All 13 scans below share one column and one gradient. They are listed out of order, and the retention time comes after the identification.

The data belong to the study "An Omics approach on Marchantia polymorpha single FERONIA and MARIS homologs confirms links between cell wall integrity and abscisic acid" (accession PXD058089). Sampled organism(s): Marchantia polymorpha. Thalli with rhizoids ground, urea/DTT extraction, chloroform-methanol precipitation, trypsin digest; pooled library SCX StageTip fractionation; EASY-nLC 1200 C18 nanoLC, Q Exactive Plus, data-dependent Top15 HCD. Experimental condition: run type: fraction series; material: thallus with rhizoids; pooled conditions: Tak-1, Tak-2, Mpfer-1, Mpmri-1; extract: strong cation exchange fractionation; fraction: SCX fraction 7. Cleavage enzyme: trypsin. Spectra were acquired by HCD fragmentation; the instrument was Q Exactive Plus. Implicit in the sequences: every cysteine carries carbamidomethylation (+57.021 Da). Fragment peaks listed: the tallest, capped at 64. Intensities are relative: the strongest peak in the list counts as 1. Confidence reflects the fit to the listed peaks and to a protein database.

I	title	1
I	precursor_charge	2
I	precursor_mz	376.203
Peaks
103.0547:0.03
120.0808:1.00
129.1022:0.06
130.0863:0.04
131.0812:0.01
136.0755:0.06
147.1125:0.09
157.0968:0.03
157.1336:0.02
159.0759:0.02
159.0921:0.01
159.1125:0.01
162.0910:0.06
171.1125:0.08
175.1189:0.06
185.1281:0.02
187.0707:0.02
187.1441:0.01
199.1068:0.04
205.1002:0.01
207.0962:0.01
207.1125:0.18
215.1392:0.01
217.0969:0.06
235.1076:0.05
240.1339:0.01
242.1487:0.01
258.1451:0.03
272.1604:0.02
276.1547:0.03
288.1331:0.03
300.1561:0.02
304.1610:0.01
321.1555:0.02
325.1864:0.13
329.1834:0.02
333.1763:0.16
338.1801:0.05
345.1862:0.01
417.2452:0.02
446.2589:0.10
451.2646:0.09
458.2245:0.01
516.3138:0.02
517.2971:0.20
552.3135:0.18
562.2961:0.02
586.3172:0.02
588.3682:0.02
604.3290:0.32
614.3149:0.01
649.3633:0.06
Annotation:
- 147.11: y1+
- 276.15: y2+
- 333.18: y3+
- 446.26: y4+
- 517.30: y5+
- 604.33: y6+
- 235.11: b2+
- 129.10: y1-H2O+
- 130.09: y1-NH3+
- 258.15: y2-H2O+
- 586.32: y6-H2O+
- 217.10: b2-H2O+
- 288.13: b3-H2O+
- 207.11: a2+
- 131.08: SA-CO internal
- 157.13: AL-CO internal
- 159.08: SA internal
- 171.11: LG internal
- 185.13: AL internal
- 187.07: GE internal
- 242.15: ALG internal
- 272.16: SAL internal
- 300.16: LGE internal
- 329.18: SALG internal
- 120.08: F immonium
Peptide: FSALGEK
Match confidence: high
Eluted at 29.8 min

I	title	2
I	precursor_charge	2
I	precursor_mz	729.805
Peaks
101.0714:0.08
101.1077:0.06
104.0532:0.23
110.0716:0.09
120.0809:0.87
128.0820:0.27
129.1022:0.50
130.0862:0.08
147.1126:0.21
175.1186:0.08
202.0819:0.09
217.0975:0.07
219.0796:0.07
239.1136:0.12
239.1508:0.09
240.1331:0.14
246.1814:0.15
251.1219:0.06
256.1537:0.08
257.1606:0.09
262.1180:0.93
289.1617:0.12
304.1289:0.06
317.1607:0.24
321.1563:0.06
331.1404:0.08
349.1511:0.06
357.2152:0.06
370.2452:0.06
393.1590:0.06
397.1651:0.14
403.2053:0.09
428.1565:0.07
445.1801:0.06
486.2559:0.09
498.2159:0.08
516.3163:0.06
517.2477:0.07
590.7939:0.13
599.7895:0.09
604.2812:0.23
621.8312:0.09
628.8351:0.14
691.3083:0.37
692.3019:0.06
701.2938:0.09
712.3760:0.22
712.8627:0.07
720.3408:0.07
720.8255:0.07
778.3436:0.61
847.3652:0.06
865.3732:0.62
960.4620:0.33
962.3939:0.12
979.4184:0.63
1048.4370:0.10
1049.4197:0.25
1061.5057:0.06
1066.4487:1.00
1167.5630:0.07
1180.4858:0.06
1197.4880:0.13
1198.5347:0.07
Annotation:
- 175.12: y1+
- 289.16: y3+
- 403.21: y4+
- 517.25: y5+
- 604.28: y6+
- 691.31: y7+
- 778.34: y8+
- 865.37: y9+
- 979.42: y10+
- 1066.45: y11+
- 1197.49: y12+
- 701.29: y14++
- 262.12: b3+
- 393.16: b4+
- 847.37: y9-H2O+
- 962.39: y10-NH3+
- 1048.44: y11-H2O+
- 1049.42: y11-NH3+
- 202.08: SN internal
- 219.08: MS internal
- 104.05: M immonium
- 120.08: F immonium
Peptide: GGFMSNSSSSNNGGR
Match confidence: high
Eluted at 23.1 min

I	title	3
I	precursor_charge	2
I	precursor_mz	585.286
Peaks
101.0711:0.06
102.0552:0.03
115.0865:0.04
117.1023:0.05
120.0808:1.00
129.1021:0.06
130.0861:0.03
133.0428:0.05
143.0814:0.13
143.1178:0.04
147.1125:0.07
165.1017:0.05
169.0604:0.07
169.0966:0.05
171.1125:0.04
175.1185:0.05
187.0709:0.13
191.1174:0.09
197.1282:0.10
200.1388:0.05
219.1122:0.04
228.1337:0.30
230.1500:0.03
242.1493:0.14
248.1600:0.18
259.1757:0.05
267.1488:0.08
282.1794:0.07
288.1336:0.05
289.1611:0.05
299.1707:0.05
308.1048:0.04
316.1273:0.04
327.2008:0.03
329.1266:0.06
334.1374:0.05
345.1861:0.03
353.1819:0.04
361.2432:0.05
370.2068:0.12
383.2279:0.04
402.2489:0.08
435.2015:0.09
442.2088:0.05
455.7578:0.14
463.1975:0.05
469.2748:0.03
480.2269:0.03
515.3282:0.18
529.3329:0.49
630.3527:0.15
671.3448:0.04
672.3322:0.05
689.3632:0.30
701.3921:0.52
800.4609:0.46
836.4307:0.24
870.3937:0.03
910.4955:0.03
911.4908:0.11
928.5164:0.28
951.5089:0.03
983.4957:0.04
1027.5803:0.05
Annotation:
- 147.11: y1+
- 248.16: y2+
- 361.24: y3+
- 529.33: y5+
- 689.36: y6+
- 345.19: y6++
- 836.43: y7+
- 983.50: y8+
- 187.07: b2+
- 334.14: b3+
- 129.10: y1-H2O+
- 130.09: y1-NH3+
- 230.15: y2-H2O+
- 672.33: y6-NH3+
- 169.06: b2-H2O+
- 316.13: b3-H2O+
- 463.20: b4-H2O+
- 102.06: a1+
- 169.10: PA internal
- 282.18: PAI internal
- 308.10: FC internal
- 329.13: CPA internal
- 383.23: PAIT internal
- 442.21: CPAI internal
- 120.08: F immonium
- 133.04: C(cam) immonium
Peptide: EGFFCPAITK
Match confidence: high
Further peaks fit a co-eluting peptide: AAVQVADILNR, charge 2, m/z 585.34; its peaks: b2+ 143.08, y1+ 175.12, b3+ 242.15, y2+ 289.16, b4+ 370.21, b5+ 469.27, y4+ 515.33, y5+ 630.35, y6+ 701.39, y7+ 800.46, y8+ 928.52, y9+ 1027.58
Eluted at 72.9 min

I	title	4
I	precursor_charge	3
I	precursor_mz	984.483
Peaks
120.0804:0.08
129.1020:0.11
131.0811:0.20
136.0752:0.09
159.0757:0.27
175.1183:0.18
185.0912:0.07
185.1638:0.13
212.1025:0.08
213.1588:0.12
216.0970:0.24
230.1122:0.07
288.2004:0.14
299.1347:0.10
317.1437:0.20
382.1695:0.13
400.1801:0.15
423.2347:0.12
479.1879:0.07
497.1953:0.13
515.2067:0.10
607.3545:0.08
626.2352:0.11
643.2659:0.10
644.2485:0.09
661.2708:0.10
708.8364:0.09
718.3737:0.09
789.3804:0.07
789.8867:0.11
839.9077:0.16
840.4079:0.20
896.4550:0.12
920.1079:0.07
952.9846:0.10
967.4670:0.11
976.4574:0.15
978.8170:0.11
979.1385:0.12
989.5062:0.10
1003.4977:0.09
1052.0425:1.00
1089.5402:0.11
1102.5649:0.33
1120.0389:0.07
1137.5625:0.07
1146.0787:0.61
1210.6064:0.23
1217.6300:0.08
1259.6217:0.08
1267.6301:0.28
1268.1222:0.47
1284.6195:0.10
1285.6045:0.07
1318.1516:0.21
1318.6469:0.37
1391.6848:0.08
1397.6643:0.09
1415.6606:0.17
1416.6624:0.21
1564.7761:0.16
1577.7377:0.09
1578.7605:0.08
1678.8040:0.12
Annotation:
- 175.12: y1+
- 288.20: y2+
- 718.37: y6+
- 976.46: y8+
- 1089.54: y9+
- 1217.63: y10+
- 1391.68: y12+
- 1577.74: y14+
- 789.38: y14++
- 1678.80: y15+
- 839.91: y15++
- 896.46: y16++
- 952.98: y17++
- 1052.04: y19++
- 1102.56: y20++
- 1146.08: y21++
- 1210.61: y22++
- 1267.63: y23++
- 1318.15: y24++
- 159.08: b2+
- 216.10: b3+
- 317.14: b4+
- 661.27: b7+
- 1268.12: b25++
- 1137.56: y21-NH3++
- 299.13: b4-H2O+
- 400.18: b5-H2O+
- 515.21: b6-NH3+
- 643.27: b7-H2O+
- 644.25: b7-NH3+
- 131.08: a2+
- 978.82: p-NH3+++
- 212.10: AGT-H2O internal
- 230.11: AGT internal
- 789.89: y14++ isotope
- 840.41: y15++ isotope
- 1318.65: y24++ isotope
Peptide: SAGTTNESTPTLLTGESSKIEETAEELR
Match confidence: high
Eluted at 83.6 min

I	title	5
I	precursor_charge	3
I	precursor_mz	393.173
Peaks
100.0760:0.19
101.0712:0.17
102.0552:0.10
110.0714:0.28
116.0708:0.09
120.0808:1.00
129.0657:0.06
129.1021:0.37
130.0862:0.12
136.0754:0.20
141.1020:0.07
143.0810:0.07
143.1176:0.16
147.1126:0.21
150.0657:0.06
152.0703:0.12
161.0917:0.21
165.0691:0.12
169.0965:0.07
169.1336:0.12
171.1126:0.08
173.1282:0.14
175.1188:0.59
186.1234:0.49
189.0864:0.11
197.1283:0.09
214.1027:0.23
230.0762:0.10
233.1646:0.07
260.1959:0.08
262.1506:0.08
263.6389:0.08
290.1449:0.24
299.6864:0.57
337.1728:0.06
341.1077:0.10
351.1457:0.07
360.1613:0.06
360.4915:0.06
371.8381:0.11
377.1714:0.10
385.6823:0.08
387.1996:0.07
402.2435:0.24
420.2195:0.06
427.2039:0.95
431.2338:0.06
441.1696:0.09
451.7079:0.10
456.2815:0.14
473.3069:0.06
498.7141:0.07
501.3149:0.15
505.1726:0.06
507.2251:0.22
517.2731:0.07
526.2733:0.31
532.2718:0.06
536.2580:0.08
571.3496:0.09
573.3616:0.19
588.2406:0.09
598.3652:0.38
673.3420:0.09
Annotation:
- 175.12: y1+
- 290.14: y2+
- 427.20: y3+
- 214.10: y3++
- 526.27: y4+
- 263.64: y4++
- 673.34: y5+
- 337.17: y5++
- 451.71: y7++
- 505.17: b4+
- 385.68: y6-NH3++
- 507.23: y8-NH3++
- 441.17: b4-CH4SO+
- 588.24: b5-CH4SO+
- 371.84: p-CH4SO+++
- 101.07: Q immonium
- 110.07: H immonium
- 120.08: F immonium
Peptide: M(+15.99)QDNFVHDR
Match confidence: high
Eluted at 20.0 min

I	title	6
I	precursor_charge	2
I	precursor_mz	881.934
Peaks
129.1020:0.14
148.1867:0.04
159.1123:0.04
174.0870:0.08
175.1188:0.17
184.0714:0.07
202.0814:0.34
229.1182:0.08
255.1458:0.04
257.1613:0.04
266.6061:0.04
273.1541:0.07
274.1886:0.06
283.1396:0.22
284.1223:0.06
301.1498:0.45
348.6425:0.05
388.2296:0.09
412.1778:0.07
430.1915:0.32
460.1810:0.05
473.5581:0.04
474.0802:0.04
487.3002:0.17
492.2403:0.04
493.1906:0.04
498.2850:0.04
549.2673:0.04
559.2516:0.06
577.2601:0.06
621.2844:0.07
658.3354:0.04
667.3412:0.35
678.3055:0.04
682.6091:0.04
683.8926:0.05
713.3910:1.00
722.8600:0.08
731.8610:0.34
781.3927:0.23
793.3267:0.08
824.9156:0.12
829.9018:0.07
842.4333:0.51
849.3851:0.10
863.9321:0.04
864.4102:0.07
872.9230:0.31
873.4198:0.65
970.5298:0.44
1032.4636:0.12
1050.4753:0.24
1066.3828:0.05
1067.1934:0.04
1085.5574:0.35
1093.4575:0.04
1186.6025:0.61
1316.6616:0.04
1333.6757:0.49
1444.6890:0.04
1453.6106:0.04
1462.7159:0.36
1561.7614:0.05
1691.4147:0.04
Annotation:
- 175.12: y1+
- 274.19: y2+
- 388.23: y3+
- 487.30: y4+
- 713.39: y6+
- 842.43: y7+
- 970.53: y8+
- 1085.56: y9+
- 1186.60: y10+
- 1333.68: y11+
- 667.34: y11++
- 1462.72: y12+
- 731.86: y12++
- 1561.76: y13+
- 781.39: y13++
- 824.92: y14++
- 202.08: b2+
- 301.15: b3+
- 430.19: b4+
- 577.26: b5+
- 678.31: b6+
- 793.33: b7+
- 1050.48: b9+
- 257.16: y2-NH3+
- 1316.66: y11-NH3+
- 658.34: y11-H2O++
- 1444.69: y12-H2O+
- 722.86: y12-H2O++
- 184.07: b2-H2O+
- 283.14: b3-H2O+
- 284.12: b3-NH3+
- 412.18: b4-H2O+
- 559.25: b5-H2O+
- 1032.46: b9-H2O+
- 174.09: a2+
- 273.15: a3+
- 549.27: a5+
- 872.92: p-H2O++
- 873.42: p-NH3++
- 229.12: VE internal
- 493.19: EFTD internal
Peptide: NSVEFTDKEPEVNVR
Match confidence: high
Eluted at 55.5 min

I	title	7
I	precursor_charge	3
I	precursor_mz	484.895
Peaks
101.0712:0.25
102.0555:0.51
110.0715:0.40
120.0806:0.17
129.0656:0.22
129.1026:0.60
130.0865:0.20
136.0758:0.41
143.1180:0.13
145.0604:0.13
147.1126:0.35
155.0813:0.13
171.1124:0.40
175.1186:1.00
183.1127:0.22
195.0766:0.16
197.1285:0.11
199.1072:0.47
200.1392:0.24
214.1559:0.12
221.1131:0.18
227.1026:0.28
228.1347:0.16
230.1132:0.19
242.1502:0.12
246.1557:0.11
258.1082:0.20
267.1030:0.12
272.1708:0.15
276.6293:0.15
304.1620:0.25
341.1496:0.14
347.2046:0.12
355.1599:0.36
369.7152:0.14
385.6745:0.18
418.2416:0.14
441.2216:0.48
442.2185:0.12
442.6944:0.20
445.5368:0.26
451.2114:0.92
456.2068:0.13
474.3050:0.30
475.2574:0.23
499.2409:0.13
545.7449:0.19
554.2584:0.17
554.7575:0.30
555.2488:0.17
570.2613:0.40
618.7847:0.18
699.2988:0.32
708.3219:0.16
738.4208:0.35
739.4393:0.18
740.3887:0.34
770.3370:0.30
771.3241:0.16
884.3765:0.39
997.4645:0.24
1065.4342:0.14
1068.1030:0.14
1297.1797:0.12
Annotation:
- 175.12: y1+
- 304.16: y2+
- 441.22: y3+
- 221.11: y3++
- 570.26: y4+
- 699.30: y5+
- 770.34: y6+
- 385.67: y6++
- 884.38: y7+
- 442.69: y7++
- 997.46: y8+
- 499.24: y8++
- 451.21: y11+++
- 199.11: b2+
- 456.21: b4+
- 276.63: y4-H2O++
- 341.15: y5-H2O++
- 554.26: y9-H2O++
- 554.76: y9-NH3++
- 618.78: y10-H2O++
- 171.11: a2+
- 355.16: PEQ internal
- 101.07: Q immonium
- 102.06: E immonium
- 110.07: H immonium
Peptide: TPEQINAEEHER
Match confidence: high
Eluted at 23.9 min

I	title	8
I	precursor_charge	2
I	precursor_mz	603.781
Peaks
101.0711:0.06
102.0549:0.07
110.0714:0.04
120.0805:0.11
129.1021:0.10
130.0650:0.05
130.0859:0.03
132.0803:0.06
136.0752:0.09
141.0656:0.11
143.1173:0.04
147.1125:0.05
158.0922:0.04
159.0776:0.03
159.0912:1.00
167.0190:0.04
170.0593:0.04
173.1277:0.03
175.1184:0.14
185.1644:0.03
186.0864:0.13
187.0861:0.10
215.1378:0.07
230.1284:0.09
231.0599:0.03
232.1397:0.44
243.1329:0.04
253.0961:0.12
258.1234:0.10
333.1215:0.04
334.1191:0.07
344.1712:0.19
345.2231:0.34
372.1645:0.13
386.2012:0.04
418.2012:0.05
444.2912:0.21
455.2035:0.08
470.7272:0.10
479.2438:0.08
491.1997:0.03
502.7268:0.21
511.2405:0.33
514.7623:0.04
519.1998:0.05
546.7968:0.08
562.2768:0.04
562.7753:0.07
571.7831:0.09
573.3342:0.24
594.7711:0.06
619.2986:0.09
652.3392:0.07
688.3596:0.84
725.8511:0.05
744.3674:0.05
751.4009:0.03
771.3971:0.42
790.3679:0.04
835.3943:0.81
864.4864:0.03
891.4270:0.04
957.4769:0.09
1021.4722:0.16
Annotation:
- 175.12: y1+
- 232.14: y2+
- 345.22: y3+
- 444.29: y4+
- 573.33: y5+
- 688.36: y6+
- 835.39: y7+
- 418.20: y7++
- 1021.47: y8+
- 511.24: y8++
- 186.09: b3+
- 372.16: b4+
- 519.20: b5+
- 771.40: y7-CH4SO+
- 386.20: y7-CH4SO++
- 957.48: y8-CH4SO+
- 479.24: y8-CH4SO++
- 502.73: y8-NH3++
- 455.20: b5-CH4SO+
- 158.09: a3+
- 344.17: a4+
- 571.78: p-CH4SO++
- 594.77: p-H2O++
- 230.13: AW-CO internal
- 258.12: AW internal
- 334.12: WM(+15.99) internal
- 102.05: E immonium
- 159.09: W immonium
Peptide: GGAWM(+15.99)DEVLGR
Match confidence: high
Eluted at 64.7 min

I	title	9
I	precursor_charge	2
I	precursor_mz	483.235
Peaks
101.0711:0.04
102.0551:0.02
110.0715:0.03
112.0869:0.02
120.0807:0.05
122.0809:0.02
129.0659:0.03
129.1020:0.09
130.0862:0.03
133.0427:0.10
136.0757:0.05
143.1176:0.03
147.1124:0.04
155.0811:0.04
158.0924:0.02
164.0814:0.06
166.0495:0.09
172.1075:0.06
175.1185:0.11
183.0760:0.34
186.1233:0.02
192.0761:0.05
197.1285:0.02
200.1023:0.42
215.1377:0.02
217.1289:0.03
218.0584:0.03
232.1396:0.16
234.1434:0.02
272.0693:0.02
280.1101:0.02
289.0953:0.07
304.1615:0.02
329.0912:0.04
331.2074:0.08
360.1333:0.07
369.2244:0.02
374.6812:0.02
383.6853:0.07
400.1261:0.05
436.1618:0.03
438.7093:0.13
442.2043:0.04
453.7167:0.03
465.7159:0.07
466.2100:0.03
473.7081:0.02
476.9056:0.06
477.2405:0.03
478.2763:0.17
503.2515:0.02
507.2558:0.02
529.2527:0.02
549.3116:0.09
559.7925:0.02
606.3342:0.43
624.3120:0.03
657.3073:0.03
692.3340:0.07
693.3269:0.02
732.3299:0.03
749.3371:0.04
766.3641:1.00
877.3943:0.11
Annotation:
- 175.12: y1+
- 232.14: y2+
- 331.21: y3+
- 478.28: y4+
- 549.31: y5+
- 606.33: y6+
- 766.36: y7+
- 383.69: y7++
- 200.10: b2+
- 360.13: b3+
- 158.09: y1-NH3+
- 749.34: y7-NH3+
- 877.39: y8-NH3+
- 183.08: b2-NH3+
- 400.13: b4-NH3+
- 172.11: a2+
- 129.07: GA internal
- 218.06: CG internal
- 289.10: QC internal
- 436.16: CGAF internal
- 101.07: Q immonium
- 112.09: R-NH3 immonium
- 120.08: F immonium
- 133.04: C(cam) immonium
Peptide: AQCGAFVGR
Match confidence: high
Eluted at 26.9 min

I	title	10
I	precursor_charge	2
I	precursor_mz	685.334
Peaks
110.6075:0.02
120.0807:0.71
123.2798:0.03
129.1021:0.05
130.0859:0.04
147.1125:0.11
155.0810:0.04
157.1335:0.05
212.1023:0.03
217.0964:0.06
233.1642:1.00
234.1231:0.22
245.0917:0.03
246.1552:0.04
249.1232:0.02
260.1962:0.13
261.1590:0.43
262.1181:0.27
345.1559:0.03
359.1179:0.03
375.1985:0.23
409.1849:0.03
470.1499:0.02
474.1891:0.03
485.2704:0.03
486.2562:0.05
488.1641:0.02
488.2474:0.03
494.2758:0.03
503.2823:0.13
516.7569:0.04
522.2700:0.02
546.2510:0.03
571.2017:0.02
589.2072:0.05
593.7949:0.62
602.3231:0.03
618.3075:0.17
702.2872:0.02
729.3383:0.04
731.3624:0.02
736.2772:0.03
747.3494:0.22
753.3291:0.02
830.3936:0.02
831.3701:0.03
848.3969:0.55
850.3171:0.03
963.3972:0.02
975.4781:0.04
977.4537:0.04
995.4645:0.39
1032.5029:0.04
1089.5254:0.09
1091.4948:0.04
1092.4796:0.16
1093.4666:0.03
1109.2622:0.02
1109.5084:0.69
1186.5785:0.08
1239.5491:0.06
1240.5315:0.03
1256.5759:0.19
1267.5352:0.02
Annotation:
- 147.11: y1+
- 260.20: y2+
- 503.28: y4+
- 618.31: y5+
- 747.35: y6+
- 848.40: y7+
- 1109.51: y9+
- 1256.58: y10+
- 261.16: b2+
- 375.20: b3+
- 522.27: b4+
- 129.10: y1-H2O+
- 130.09: y1-NH3+
- 485.27: y4-H2O+
- 486.26: y4-NH3+
- 729.34: y6-H2O+
- 830.39: y7-H2O+
- 831.37: y7-NH3+
- 1091.49: y9-H2O+
- 546.25: y9-H2O++
- 1239.55: y10-NH3+
- 233.16: a2+
- 494.28: a4+
- 234.12: FN-CO internal
- 249.12: FT internal
- 262.12: FN internal
- 359.12: DQD internal
- 409.18: FNF internal
- 488.16: EDQD internal
- 120.08: F immonium
Peptide: IFNFTEDQDLK
Match confidence: high
Further peaks fit a co-eluting peptide: AIPGGPFENLEAR, charge 2, m/z 685.86; its peaks: y2+ 246.16, y5+ 602.32, y6+ 731.36, y9+ 1032.50, y10+ 1089.53, y11+ 1186.58
Eluted at 75.7 min

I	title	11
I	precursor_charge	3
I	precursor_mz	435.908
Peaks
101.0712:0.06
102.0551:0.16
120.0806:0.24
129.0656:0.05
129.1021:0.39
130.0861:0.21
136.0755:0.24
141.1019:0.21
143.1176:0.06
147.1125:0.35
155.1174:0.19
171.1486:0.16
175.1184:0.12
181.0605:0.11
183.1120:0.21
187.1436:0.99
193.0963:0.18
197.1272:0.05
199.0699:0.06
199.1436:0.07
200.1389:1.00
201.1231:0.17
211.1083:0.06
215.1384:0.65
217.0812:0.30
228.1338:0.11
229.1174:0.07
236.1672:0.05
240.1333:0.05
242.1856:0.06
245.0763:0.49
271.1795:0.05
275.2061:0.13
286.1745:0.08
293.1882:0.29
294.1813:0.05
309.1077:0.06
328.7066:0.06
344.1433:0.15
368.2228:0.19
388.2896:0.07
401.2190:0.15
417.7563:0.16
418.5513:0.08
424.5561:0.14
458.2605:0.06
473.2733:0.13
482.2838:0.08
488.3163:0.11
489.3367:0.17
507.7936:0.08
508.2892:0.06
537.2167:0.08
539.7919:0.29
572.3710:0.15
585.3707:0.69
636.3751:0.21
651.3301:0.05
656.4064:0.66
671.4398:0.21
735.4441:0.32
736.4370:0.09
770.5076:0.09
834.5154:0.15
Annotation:
- 147.11: y1+
- 275.21: y2+
- 388.29: y3+
- 489.34: y4+
- 636.38: y5+
- 735.44: y6+
- 368.22: y6++
- 834.52: y7+
- 417.76: y7++
- 482.28: y8++
- 539.79: y9++
- 228.13: b2+
- 129.10: y1-H2O+
- 130.09: y1-NH3+
- 236.17: y4-H2O++
- 572.37: y5-CH4SO+
- 671.44: y6-CH4SO+
- 770.51: y7-CH4SO+
- 473.27: y8-H2O++
- 507.79: y9-CH4SO++
- 211.11: b2-NH3+
- 200.14: a2+
- 344.14: DEV internal
- 102.06: E immonium
Peptide: NIDEVVM(+15.99)TLKK
Match confidence: high
Further peaks fit a co-eluting peptide: TLAPSLLR, charge 2, m/z 435.77; its peaks: y1+ 175.12, b2+ 215.14, b3+ 286.17, y4+ 488.32, y5+ 585.37, y6+ 656.41
Eluted at 60.2 min

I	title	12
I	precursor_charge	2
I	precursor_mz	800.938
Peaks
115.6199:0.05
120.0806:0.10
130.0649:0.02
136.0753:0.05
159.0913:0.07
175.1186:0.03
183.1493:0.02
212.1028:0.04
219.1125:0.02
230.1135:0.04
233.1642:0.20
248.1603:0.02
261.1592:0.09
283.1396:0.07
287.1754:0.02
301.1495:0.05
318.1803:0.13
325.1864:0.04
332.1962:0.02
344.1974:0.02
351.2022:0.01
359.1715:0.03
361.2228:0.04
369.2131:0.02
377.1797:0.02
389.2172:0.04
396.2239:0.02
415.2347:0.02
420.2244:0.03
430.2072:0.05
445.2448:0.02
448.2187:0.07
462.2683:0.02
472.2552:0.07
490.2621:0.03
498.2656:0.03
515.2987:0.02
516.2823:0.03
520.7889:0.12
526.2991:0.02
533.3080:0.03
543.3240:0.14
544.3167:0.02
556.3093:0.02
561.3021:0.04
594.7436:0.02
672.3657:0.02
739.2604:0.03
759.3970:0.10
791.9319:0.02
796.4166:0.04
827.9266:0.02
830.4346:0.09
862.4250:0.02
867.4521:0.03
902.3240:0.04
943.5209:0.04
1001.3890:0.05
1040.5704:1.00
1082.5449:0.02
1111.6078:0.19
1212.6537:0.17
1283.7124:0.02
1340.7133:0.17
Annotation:
- 175.12: y1+
- 543.32: y5+
- 672.37: y6+
- 759.40: y7+
- 830.43: y8+
- 943.52: y9+
- 1040.57: y10+
- 520.79: y10++
- 1111.61: y11+
- 556.31: y11++
- 1212.65: y12+
- 1340.71: y14+
- 261.16: b2+
- 318.18: b3+
- 389.22: b4+
- 490.26: b5+
- 561.30: b6+
- 526.30: y5-NH3+
- 233.16: a2+
- 361.22: a4+
- 462.27: a5+
- 533.31: a6+
- 791.93: p-H2O++
- 212.10: GAT-H2O internal
- 230.11: GAT internal
- 301.15: GATA internal
- 369.21: PLAS internal
- 120.08: F immonium
Peptide: FIGATAPLASEPGTIR
Match confidence: high
Eluted at 74.8 min

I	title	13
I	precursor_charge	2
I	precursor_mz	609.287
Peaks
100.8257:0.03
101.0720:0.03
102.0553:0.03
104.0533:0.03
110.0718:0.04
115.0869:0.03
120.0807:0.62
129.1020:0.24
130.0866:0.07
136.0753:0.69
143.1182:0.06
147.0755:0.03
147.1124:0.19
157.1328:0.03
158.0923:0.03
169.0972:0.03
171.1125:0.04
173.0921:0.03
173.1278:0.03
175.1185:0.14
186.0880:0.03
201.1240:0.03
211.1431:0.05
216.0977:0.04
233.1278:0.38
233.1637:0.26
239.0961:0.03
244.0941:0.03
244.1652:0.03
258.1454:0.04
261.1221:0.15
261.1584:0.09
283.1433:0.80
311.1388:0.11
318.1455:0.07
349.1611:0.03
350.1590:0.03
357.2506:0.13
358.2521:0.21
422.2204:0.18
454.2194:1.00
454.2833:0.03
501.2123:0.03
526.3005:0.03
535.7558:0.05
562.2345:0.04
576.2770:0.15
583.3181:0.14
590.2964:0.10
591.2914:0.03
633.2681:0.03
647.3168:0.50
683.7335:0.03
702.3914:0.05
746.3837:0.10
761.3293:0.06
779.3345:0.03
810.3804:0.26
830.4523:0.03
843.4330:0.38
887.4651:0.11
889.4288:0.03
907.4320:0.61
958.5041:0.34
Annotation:
- 147.11: y1+
- 590.30: y5+
- 647.32: y6+
- 810.38: y7+
- 907.43: y8+
- 454.22: y8++
- 535.76: y9++
- 311.14: b2+
- 129.10: y1-H2O+
- 130.09: y1-NH3+
- 258.15: y2-NH3+
- 526.30: y5-CH4SO+
- 583.32: y6-CH4SO+
- 843.43: y8-CH4SO+
- 422.22: y8-CH4SO++
- 283.14: a2+
- 233.13: YP-CO internal
- 261.12: YP internal
- 318.15: PYG internal
- 562.23: PYGPM(+15.99) internal
- 633.27: PYGPM(+15.99)A internal
- 101.07: Q immonium
- 104.05: M immonium
- 120.08: F immonium
- 136.08: Y immonium
Peptide: FYPYGPM(+15.99)AQK
Match confidence: high
Further peaks fit a co-eluting peptide: FIAGGATQNAIR, charge 2, m/z 609.83; its peaks: y1+ 175.12, b2+ 261.16, y6+ 702.39, b8+ 746.38, y8+ 830.45, y9+ 887.47, y10+ 958.50
Eluted at 46.6 min